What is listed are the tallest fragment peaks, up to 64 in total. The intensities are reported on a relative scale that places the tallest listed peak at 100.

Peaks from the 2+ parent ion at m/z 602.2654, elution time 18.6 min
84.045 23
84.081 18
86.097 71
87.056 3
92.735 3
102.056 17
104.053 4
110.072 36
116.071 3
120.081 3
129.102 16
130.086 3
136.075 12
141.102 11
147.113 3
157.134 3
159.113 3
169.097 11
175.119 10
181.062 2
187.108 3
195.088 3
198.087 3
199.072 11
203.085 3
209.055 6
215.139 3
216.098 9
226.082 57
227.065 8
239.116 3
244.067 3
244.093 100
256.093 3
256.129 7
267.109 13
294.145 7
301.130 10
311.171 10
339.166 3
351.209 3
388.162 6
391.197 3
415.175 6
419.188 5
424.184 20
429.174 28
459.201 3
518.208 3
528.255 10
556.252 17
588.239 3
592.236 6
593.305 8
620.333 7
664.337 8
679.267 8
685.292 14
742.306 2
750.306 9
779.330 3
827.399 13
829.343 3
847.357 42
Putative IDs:
* ENLPASYHEGS 99%
PTMs: none | Calculated mass: 1202.5204 Da | Bond coverage: 6 of 10 | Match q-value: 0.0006 | Residues the ladder does not order: E1-N2, H8-S11
Assigned peaks: 429.17 (y4); 592.24 (y5); 679.27 (y6); 750.31 (y7); 847.36 (y8); 424.18 (y8^2+); 244.09 (b2); 829.34 (y8-H2O); 415.18 (y8-H2O^2+); 226.08 (b2-H2O); 227.07 (b2-NH3); 339.17 (b3-H2O); 102.06 (a1); 216.10 (a2); 141.10 (int PA-CO); 169.10 (int PA); 239.12 (int HE-CO); 256.13 (int PAS); 267.11 (int HE); 301.13 (int YH); 388.16 (int SYH); 459.20 (int ASYH); 556.25 (int PASYH); 685.29 (int PASYHE); 84.05 (immonium E-H2O); 86.10 (immonium L/I); 87.06 (immonium N); 110.07 (immonium H); 136.08 (immonium Y)

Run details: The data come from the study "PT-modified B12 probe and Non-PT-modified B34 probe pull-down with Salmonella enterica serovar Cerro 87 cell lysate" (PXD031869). Sample from Salmonella enterica subsp. enterica serovar Cerro. Experimental condition: strain: Cerro 87; material: cell lysate pull-down; medium: LB; treatment: PT-modified DNA probe B12 pull-down. For digestion, trypsin was used. Note that the instrument was Q Exactive.